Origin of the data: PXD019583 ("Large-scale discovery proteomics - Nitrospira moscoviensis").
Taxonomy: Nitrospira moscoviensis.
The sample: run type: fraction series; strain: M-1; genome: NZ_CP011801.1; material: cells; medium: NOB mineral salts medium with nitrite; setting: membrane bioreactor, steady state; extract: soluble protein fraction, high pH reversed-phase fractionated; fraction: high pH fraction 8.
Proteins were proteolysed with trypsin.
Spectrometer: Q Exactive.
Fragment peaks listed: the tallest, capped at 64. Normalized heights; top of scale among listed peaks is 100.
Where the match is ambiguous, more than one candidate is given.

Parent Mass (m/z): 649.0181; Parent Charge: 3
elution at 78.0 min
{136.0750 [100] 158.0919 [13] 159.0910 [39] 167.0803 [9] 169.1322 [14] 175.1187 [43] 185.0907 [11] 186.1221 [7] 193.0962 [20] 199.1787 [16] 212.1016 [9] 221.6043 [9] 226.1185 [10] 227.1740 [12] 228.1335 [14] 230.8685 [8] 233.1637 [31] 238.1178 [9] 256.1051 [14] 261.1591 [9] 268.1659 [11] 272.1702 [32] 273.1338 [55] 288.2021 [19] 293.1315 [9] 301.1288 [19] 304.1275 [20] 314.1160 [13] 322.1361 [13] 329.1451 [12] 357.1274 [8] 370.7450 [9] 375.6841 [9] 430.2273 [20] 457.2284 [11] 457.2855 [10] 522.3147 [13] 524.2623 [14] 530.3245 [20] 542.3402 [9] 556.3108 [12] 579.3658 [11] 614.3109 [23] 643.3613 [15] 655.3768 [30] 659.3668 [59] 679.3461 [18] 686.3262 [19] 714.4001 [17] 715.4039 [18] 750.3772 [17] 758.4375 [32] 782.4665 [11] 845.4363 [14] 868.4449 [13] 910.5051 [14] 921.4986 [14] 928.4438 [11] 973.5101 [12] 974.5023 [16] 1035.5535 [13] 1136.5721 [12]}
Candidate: KVVNDVPSANYVEELLR, probability 99%
Formula: C86H141N23O28; Calculated monoisotopic mass: 1944.0316 Da; Error: +0.4 ppm; Bonds covered: 9 of 16; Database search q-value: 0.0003; Protein match: HD/PDEase domain-containing protein (NITMOv2_3545, A0A0K2GH56); Residues whose order the peaks leave open: K1-D5, P7-A9, E14-L15
Labelled peaks:
y_1+	175.1187
y_2+	288.2021
y_4+	530.3245
y_5+	659.3668
y_6+	758.4375
y_7+	921.4986
y_8+	1035.5535
b_5+	556.3108
b_6+	655.3768
b_9+	910.5051
y_1-NH3+	158.0919
internal-VND	329.1451
imm(Y)	136.0750